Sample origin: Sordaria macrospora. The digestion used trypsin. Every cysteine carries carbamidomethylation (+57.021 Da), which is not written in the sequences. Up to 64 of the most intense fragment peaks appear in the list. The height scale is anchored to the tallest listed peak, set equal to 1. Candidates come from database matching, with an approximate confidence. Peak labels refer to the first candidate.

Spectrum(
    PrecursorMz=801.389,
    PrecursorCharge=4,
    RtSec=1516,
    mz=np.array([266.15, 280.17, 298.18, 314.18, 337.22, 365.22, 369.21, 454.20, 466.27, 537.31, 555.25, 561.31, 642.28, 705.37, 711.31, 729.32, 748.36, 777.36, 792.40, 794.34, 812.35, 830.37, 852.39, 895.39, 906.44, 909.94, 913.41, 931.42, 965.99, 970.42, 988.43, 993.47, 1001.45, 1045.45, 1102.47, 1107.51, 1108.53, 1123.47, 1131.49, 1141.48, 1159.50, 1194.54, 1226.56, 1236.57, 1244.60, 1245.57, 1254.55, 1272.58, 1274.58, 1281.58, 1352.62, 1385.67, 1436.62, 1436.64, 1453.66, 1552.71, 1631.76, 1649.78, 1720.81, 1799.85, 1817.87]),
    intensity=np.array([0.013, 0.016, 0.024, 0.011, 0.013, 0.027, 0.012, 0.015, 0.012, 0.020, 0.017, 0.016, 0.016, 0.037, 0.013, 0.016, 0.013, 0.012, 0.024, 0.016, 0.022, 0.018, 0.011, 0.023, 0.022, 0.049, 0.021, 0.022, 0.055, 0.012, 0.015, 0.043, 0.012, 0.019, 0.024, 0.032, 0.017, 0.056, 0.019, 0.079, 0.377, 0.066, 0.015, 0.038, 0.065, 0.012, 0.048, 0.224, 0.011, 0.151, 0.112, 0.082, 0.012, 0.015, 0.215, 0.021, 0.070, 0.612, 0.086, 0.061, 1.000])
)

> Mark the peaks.
* 561.31 = y6
* 705.37 = y8
* 792.40 = y9
* 906.44 = y10
* 993.47 = y11
* 1107.51 = y12
* 1194.54 = y13
* 1281.58 = y14
* 1352.62 = y15
* 1453.66 = y16
* 1552.71 = y17
* 1649.78 = y18
* 1720.81 = y19
* 1817.87 = y20
* 965.99 = y21^2
* 454.20 = b4
* 555.25 = b5
* 642.28 = b6
* 729.32 = b7
* 830.37 = b8
* 931.42 = b9
* 988.43 = b10
* 1045.45 = b11
* 1102.47 = b12
* 1159.50 = b13
* 1272.58 = b14
* 1385.67 = b15
* 1436.64 = y16-NH3
* 1631.76 = y18-H2O
* 852.39 = y19-NH3^2
* 1799.85 = y20-H2O
* 711.31 = b7-H2O
* 812.35 = b8-H2O
* 913.41 = b9-H2O
* 970.42 = b10-H2O
* 1141.48 = b13-H2O
* 266.15 = internal-PAP
* 280.17 = internal-PVT-H2O
* 298.18 = internal-PVT
* 365.22 = internal-PAPV
* 369.21 = internal-APVT
* 466.27 = internal-PAPVT

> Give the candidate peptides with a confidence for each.
STQHTSSTTGGGGLLPAPVTASSNSNSGSGGSGKR (99%)

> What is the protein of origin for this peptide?
Protein YIP (SMACR_01712, A0A8S9A6T7), residues 47 to 81.

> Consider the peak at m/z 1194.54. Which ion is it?
The peak at m/z 1194.54 is y13: the last 13 residues (SNSNSGSGGSGKR), charge 1+.